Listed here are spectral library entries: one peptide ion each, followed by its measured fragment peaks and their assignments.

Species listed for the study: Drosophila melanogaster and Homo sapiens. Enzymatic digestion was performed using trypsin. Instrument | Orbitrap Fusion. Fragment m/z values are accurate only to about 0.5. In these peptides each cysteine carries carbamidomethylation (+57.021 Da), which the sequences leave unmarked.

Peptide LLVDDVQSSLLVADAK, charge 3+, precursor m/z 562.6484
120.1, 65;
129.1, 68 [y1-H2O];
130.1, 23;
136.1, 21;
147.0, 27 [y1];
175.0, 25;
183.1, 24;
185.2, 34;
187.2, 24;
199.2, 100 [a2];
200.1, 19;
201.1, 19 [y2-NH3];
213.0, 28;
215.1, 42;
218.1, 51 [y2];
227.1, 76 [b2];
228.1, 23;
231.0, 18;
242.1, 17;
243.1, 17;
288.2, 60;
289.1, 20;
328.2, 20;
330.0, 45;
333.1, 40 [y3];
339.1, 25;
371.1, 20;
392.2, 17;
401.1, 19;
404.2, 49 [y4];
405.1, 18 [y4 iso1];
441.1, 19 [b4];
443.2, 26;
444.1, 21;
452.2, 20 [y9 2+];
461.2, 30;
470.3, 22 [b9-H2O 2+];
503.2, 85 [y5];
504.1, 33 [y5 iso1];
506.8, 26;
526.1, 20;
556.2, 41 [b5];
557.2, 18 [b5 iso1];
596.2, 30;
613.3, 25;
616.2, 94 [y6];
617.1, 42 [y6 iso1];
618.1, 25;
649.0, 17;
652.5, 18;
655.0, 22;
656.2, 17;
657.3, 35;
703.8, 24;
729.3, 39 [y7];
730.3, 27;
786.3, 35;
787.3, 23;
816.3, 29 [y8];
885.3, 18;
903.3, 59 [y9];
904.3, 33 [y9 iso1];
915.4, 22;
939.2, 17
Probability: 99%

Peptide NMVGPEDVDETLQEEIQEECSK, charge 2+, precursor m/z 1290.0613
129.1, 45 [y1-H2O];
130.0, 23;
170.1, 43;
201.0, 31;
218.0, 42 [a2];
231.9, 21;
234.1, 34 [y2];
246.0, 100 [b2];
284.1, 29;
286.2, 36;
328.0, 20 [b3-NH3];
342.0, 37;
345.1, 74 [b3];
353.1, 21;
372.6, 23;
381.2, 25;
394.2, 78 [y3];
399.1, 56;
402.0, 50 [b4];
416.1, 20;
441.0, 21;
471.2, 35;
498.1, 22;
505.0, 21;
523.7, 49;
531.3, 23;
562.1, 26;
566.3, 48;
568.2, 23;
581.0, 21;
587.0, 30;
652.1, 50 [y5];
653.1, 35;
709.2, 26;
712.2, 42;
726.0, 35;
730.3, 20;
743.3, 21 [b7];
763.2, 45;
780.4, 22 [y6];
808.3, 48;
825.3, 44 [b8-NH3];
842.2, 31 [b8];
844.9, 21;
893.3, 33 [y7];
971.4, 26;
1013.4, 24;
1022.4, 23 [y8];
1032.3, 32;
1057.4, 25;
1064.9, 21;
1080.0, 20;
1080.9, 21;
1090.3, 39;
1109.8, 32;
1118.5, 49;
1121.2, 28;
1127.6, 28;
1151.3, 23 [y9];
1167.7, 26 [y20 2+];
1168.8, 24;
1218.7, 25;
1257.6, 26;
1322.3, 21
Probability: 99%

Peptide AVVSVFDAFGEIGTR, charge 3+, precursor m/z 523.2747
120.1, 89 [Imm-F];
121.1, 5;
129.1, 9;
130.1, 9;
136.1, 6;
143.0, 42 [a2];
158.1, 5;
159.0, 19;
171.1, 28 [b2];
173.1, 7;
175.1, 14 [y1];
187.1, 20;
201.1, 5;
205.0, 6;
215.2, 5;
223.4, 6;
225.2, 8;
263.1, 11;
268.1, 9;
270.1, 9 [b3];
276.1, 7 [y2];
289.1, 5;
316.2, 11;
333.1, 46 [y3];
334.1, 20;
339.2, 20 [b4-H2O];
357.1, 6 [b4];
362.1, 6;
405.1, 6;
429.2, 10 [y4-NH3];
431.1, 6;
438.2, 18 [b5-H2O];
439.2, 6 [b5-H2O iso1];
446.2, 60 [y4];
447.2, 13 [y4 iso1];
449.1, 6;
459.2, 4;
473.8, 6;
502.2, 14;
503.2, 5;
505.2, 6;
512.0, 4;
514.4, 6;
557.1, 5;
573.1, 12;
575.2, 21 [y5];
591.1, 4;
601.3, 7;
614.2, 7 [y6-H2O];
632.3, 100 [y6];
633.3, 20 [y6 iso1];
649.1, 5;
670.3, 5;
672.2, 7;
718.3, 5 [b7];
779.2, 28 [y7];
780.2, 8 [y7 iso1];
845.4, 6;
850.3, 20 [y8];
851.3, 5 [y8 iso1];
965.3, 13 [y9];
966.3, 7 [y9 iso1];
1112.4, 15 [y10];
1113.5, 8 [y10 iso1]
Probability: 99%

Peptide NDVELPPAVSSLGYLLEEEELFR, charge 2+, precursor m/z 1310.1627
211.1, 2;
228.1, 3;
229.1, 3;
230.0, 14 [b2];
244.1, 3;
266.1, 5;
268.1, 2;
301.0, 5 [a3];
322.4, 3;
329.1, 18 [b3];
337.1, 4;
342.1, 2;
343.1, 6;
344.1, 3;
365.1, 11;
397.2, 3;
430.1, 3 [a4];
435.2, 2 [y3];
440.0, 2;
441.1, 4 [b4-NH3];
452.1, 3;
454.2, 2;
458.1, 28 [b4];
459.0, 6 [b4 iso1];
472.0, 6;
473.1, 2;
521.3, 3;
522.2, 2;
537.1, 2;
539.0, 3;
554.1, 4 [b5-NH3];
571.2, 13 [b5];
571.8, 3;
594.1, 2;
608.1, 5;
636.1, 5;
649.1, 3;
652.2, 4;
668.2, 4 [b6];
693.3, 4 [y5];
737.2, 3 [a7];
749.1, 5;
750.2, 2;
822.2, 7 [y6];
862.4, 3;
902.2, 2;
934.4, 3 [y7-NH3];
935.4, 4 [b9];
937.5, 2;
951.0, 2;
976.7, 5;
986.4, 3;
993.4, 3;
1011.4, 18;
1025.1, 100 [y18 2+];
1026.1, 49;
1064.2, 6;
1065.2, 3;
1082.0, 4;
1142.5, 4;
1144.7, 4;
1180.7, 2;
1188.7, 8;
1243.6, 2
Probability: 99%

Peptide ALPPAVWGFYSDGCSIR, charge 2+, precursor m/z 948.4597
120.0, 2 [Imm-F];
129.0, 2;
130.0, 1;
136.0, 3 [Imm-Y];
157.1, 3;
159.0, 1;
169.1, 3;
175.1, 2;
185.1, 2 [b2];
195.1, 2;
201.1, 1;
226.2, 1;
227.1, 3;
244.1, 2;
266.1, 6;
267.2, 1;
268.1, 2;
283.2, 2;
323.1, 1;
326.2, 2;
337.3, 5;
365.1, 9;
366.1, 2;
410.2, 1;
436.2, 1;
454.2, 1;
523.2, 2;
549.2, 3 [b6];
550.4, 1 [b6 iso1];
551.2, 3;
566.3, 5;
592.2, 8 [y5];
593.3, 3 [y5 iso1];
608.3, 1;
622.2, 2;
651.3, 2;
652.2, 1;
707.3, 1;
713.3, 1;
727.2, 2;
786.5, 2;
794.3, 3 [y7];
807.5, 2;
808.4, 4;
835.1, 2;
847.6, 3;
856.6, 100 [y15 2+];
857.4, 27;
875.0, 1;
928.2, 1;
939.5, 2;
957.3, 4 [y8];
958.3, 1 [y8 iso1];
973.4, 2;
974.5, 2;
1057.1, 1;
1104.3, 2 [y9];
1120.4, 2;
1121.4, 2;
1161.4, 7 [y10];
1162.4, 5 [y10 iso1];
1163.3, 1;
1347.4, 1;
1348.5, 2
Probability: 99%